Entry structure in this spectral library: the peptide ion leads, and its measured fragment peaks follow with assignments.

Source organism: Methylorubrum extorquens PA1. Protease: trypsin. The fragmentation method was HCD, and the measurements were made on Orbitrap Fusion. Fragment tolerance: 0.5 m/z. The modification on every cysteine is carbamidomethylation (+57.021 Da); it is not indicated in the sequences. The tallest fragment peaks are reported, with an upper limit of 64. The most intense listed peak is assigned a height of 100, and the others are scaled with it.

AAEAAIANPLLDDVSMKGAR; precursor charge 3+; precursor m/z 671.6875
115.22 23
141.18 10
143.04 17 b2
157.10 18 y1-H2O
159.16 12
173.14 9
183.00 19
183.97 9
185.19 8
201.11 11
211.07 12
213.21 14
253.83 8
272.11 33 b3
298.11 12
303.06 11 y3
314.96 9
325.15 16 b4-H2O or y6^2
343.17 15 b4
374.75 11 y7^2
385.93 11
396.21 20 b5-H2O
422.37 8
432.21 9 y8^2
466.95 8
473.25 8
476.38 8
503.90 8
522.18 8
527.31 18 b6
546.15 8 y10^2
562.79 9
586.84 11
589.40 9
621.61 13
627.37 9
628.50 10
642.22 10
649.29 8 y6
651.57 100 y12^2
654.38 13
696.79 9
699.70 11
703.77 9
708.61 38 y13^2
728.64 9
744.11 39 y14^2
744.86 9
771.38 8
800.57 25 y15^2
801.46 33
836.51 15
863.49 12 y8
871.48 14 y17^2
872.68 9
893.31 8
922.74 8
929.50 13
949.50 8
978.46 20 y9
1000.46 11
1091.61 17 y10
1110.11 8
1302.84 9
Conf.: high

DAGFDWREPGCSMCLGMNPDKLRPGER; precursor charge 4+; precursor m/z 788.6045
120.23 14 immonium F
129.20 13
159.14 25 immonium W
187.03 17 b2
243.94 29 b3
311.09 12
363.27 12
419.53 14
428.45 21 y7^2
496.19 13
513.17 12
534.36 11
567.43 13
580.28 13
582.39 23
591.49 22 y10^2
597.31 11 y5-NH3
610.09 16
614.05 14
621.39 20
657.01 24 y11^2
658.04 19
662.72 26
675.31 12
676.48 18
685.48 90 y12^2
686.34 29
690.94 13
693.59 13 y18^3
720.11 11
725.91 44 y19^3
730.31 17
732.68 16
742.10 100 y13^2
743.04 27
753.35 14
756.76 14
762.86 19
767.84 12
770.04 12
773.01 13
778.45 14
779.51 15
784.47 19
786.38 13
813.15 12
820.82 18
821.80 79 y14^2
822.77 18
825.32 14
859.29 15
883.12 57 y22^3 or b15-H2O^2
883.83 12
887.70 29 y15^2
915.38 26
921.33 73 y23^3
924.46 13
931.13 23 y16^2
932.25 23
970.60 20 y8
977.58 19
989.21 67 y25^3
989.90 24
1016.28 20
Conf.: high

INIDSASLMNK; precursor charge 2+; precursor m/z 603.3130
129.15 12 y1-H2O
130.10 5
157.04 6
159.03 12
160.10 5
173.14 6
183.17 20
186.99 6
200.19 16 a2
201.14 9
211.04 19 b2-NH3
226.09 7
228.06 100 b2
229.15 10
229.96 8
243.09 10 y2-H2O
244.09 7
250.14 6
261.15 10 y2
270.10 20
270.98 5
272.09 5
278.94 6
284.04 8
288.07 7
296.10 6
307.42 5
357.14 5
392.19 10 y3
401.22 7
403.06 6
405.34 5
414.42 7
435.85 5
456.37 7 b4
469.10 10
472.22 7
474.33 7
505.36 7 y4
525.33 11 b5-H2O
550.99 6
562.27 8
581.62 7
582.29 7
585.87 7
592.40 8 y5
594.65 10 precursor-H2O^2
661.30 6
690.50 9
718.39 11
734.69 9
750.46 28 y7
792.67 6
805.57 10
865.44 30 y8
866.45 10 y8 M+1
917.65 7
918.46 6
936.50 11
937.48 5
978.65 25 y9
979.46 17 y9 M+1
1075.65 7
1092.58 10 y10
Conf.: high

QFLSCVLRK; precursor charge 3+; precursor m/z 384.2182
110.30 16
116.06 16
120.16 99 immonium F
129.26 59 y1-H2O
130.13 25
131.18 16
133.12 36
136.18 23
147.25 30 y1
155.07 15
157.05 19
160.17 29
175.13 40
185.15 17
186.09 20
193.21 18
208.92 15 y3^2
210.95 16
215.39 24
226.24 18
230.15 30
231.12 100
232.01 22
233.15 15
244.13 45
248.04 35 a2
253.16 16
258.16 49 y4^2 or b2-H2O
265.23 16
270.20 24
274.17 18
285.26 21 y2-H2O
288.20 51
302.05 62
303.19 37
306.88 27
319.07 84 b5^2
320.11 22
323.03 16
327.11 18
329.05 22
335.01 15
338.27 36 y5^2
362.13 16
371.15 24
372.92 23
374.96 16
378.38 46 precursor-H2O^3
381.86 83 y6^2
387.24 36
416.24 88 y3
417.23 33 y3 M+1
421.03 15
438.49 24 y7^2
440.31 28
441.26 19
458.22 22
476.37 31 b4
515.48 78 y4
516.37 20 y4 M+1
616.42 18
675.46 30 y5
676.43 19
762.54 27 y6
Conf.: high